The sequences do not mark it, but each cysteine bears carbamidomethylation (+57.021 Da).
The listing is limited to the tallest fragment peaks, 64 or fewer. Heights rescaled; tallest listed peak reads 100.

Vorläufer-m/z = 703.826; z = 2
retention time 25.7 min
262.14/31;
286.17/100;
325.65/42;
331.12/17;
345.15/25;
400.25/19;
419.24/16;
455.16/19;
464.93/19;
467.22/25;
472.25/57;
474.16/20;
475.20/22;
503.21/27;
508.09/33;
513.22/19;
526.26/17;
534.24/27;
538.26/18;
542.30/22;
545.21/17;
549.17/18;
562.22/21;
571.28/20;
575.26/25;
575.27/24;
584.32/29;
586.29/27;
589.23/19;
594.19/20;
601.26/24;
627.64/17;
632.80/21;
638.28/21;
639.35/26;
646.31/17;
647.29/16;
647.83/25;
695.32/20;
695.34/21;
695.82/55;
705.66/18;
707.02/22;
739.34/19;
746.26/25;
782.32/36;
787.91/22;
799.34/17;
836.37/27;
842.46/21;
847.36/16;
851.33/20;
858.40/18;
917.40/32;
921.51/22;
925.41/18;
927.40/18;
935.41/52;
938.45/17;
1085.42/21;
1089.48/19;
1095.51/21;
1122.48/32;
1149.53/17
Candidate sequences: {"WASSQHTHWPGI": "speculative"}
Peak annotations:
262.14/31 [unassigned];
286.17/100 [y3];
325.65/42 [unassigned];
331.12/17 [unassigned];
345.15/25 [b3];
400.25/19 [unassigned];
419.24/16 [unassigned];
455.16/19 [unassigned];
464.93/19 [unassigned];
467.22/25 [unassigned];
472.25/57 [y4];
474.16/20 [unassigned];
475.20/22 [unassigned];
503.21/27 [unassigned];
508.09/33 [unassigned];
513.22/19 [unassigned];
526.26/17 [unassigned];
534.24/27 [unassigned];
538.26/18 [unassigned];
542.30/22 [unassigned];
545.21/17 [unassigned];
549.17/18 [unassigned];
562.22/21 [unassigned];
571.28/20 [unassigned];
575.26/25 [unassigned];
575.27/24 [y10^2];
584.32/29 [unassigned];
586.29/27 [unassigned];
589.23/19 [unassigned];
594.19/20 [unassigned];
601.26/24 [b10-17^2];
627.64/17 [unassigned];
632.80/21 [unassigned];
638.28/21 [b11^2];
639.35/26 [unassigned];
646.31/17 [unassigned];
647.29/16 [unassigned];
647.83/25 [unassigned];
695.32/20 [precursor-17^2];
695.34/21 [unassigned];
695.82/55 [unassigned];
705.66/18 [unassigned];
707.02/22 [unassigned];
739.34/19 [unassigned];
746.26/25 [unassigned];
782.32/36 [unassigned];
787.91/22 [unassigned];
799.34/17 [unassigned];
836.37/27 [unassigned];
842.46/21 [unassigned];
847.36/16 [unassigned];
851.33/20 [unassigned];
858.40/18 [unassigned];
917.40/32 [b8-18];
921.51/22 [unassigned];
925.41/18 [unassigned];
927.40/18 [unassigned];
935.41/52 [b8];
938.45/17 [unassigned];
1085.42/21 [unassigned];
1089.48/19 [unassigned];
1095.51/21 [unassigned];
1122.48/32 [unassigned];
1149.53/17 [y10]

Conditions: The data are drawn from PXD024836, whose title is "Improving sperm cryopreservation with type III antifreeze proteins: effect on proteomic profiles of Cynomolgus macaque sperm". Sample conditions: organism: Macaca fascicularis; material: sperm. The peptides come from proteins digested with trypsin. The data come from timsTOF Pro.